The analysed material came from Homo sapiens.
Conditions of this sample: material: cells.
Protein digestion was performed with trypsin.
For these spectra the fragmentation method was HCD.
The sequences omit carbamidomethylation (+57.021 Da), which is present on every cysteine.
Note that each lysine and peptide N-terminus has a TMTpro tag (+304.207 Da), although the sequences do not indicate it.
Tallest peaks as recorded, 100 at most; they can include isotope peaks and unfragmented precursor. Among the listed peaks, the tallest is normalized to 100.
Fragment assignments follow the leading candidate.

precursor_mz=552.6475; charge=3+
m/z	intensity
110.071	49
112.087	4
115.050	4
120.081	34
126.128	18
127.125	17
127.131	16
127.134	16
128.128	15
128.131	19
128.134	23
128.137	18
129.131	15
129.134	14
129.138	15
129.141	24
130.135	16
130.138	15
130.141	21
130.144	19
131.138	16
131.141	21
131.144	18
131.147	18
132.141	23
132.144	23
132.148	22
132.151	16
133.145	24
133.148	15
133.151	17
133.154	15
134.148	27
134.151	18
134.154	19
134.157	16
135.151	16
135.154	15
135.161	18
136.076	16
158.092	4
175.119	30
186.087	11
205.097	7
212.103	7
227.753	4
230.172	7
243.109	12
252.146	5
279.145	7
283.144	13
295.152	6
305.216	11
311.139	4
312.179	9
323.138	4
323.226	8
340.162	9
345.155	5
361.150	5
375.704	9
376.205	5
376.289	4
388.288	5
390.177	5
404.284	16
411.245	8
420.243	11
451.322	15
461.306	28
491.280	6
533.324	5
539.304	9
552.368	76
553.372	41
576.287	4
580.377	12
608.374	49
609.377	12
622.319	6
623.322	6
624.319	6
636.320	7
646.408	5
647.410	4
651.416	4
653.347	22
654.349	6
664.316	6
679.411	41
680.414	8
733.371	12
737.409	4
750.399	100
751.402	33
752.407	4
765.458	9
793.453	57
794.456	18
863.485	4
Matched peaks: 175.119 [y1], 312.179 [y2], 411.245 [y3], 539.304 [y4], 653.347 [y5], 750.399 [y6], 375.704 [y6++], 863.485 [y7], 404.284 [b1], 461.306 [b2], 608.374 [b3], 679.411 [b4], 793.453 [b5], 158.092 [y1-NH3], 295.152 [y2-NH3], 636.320 [y5-NH3], 733.371 [y6-NH3], 376.289 [a1], 580.377 [a3], 651.416 [a4], 765.458 [a5], 186.087 [internal-AN], 205.097 [internal-GF], 212.103 [internal-PN], 243.109 [internal-NQ], 340.162 [internal-PNQ], 390.177 [internal-GFAN], 576.287 [internal-PNQVH], 110.071 [Imm-H], 112.087 [Imm-R-NH3], 120.081 [Imm-F], 305.216 [cleaved tag], 126.128 [reporter], 127.125 [reporter], 127.131 [reporter], 127.134 [reporter], 128.128 [reporter], 128.131 [reporter], 128.134 [reporter], 128.137 [reporter], 129.131 [reporter], 129.134 [reporter], 129.138 [reporter], 129.141 [reporter], 130.135 [reporter], 130.138 [reporter], 130.141 [reporter], 130.144 [reporter], 131.138 [reporter], 131.141 [reporter], 131.144 [reporter], 131.147 [reporter], 132.141 [reporter], 132.144 [reporter], 132.148 [reporter], 132.151 [reporter], 133.145 [reporter], 133.148 [reporter], 133.151 [reporter], 133.154 [reporter], 134.148 [reporter], 134.151 [reporter], 134.154 [reporter], 134.157 [reporter], 135.151 [reporter], 135.154 [reporter], 135.161 [reporter], 376.205 [y6++ iso1], 609.377 [b3 iso1], 654.349 [y5 iso1], 680.414 [b4 iso1], 751.402 [y6 iso1], 752.407 [y6 iso2], 794.456 [b5 iso1]
Putative peptide: VGFANLPNQVHR, 0.99
Modified residues: only the fixed ones; Calculated monoisotopic mass: 1654.9228 Da; Mass error: -1.3 ppm; Intensity explained: 83%; Backbone bonds with an ion: 11 of 11; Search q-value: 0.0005; Measured neutral mass: 1654.921 Da; Cleavage: one end was not made by the enzyme; Stretches of unproven order: none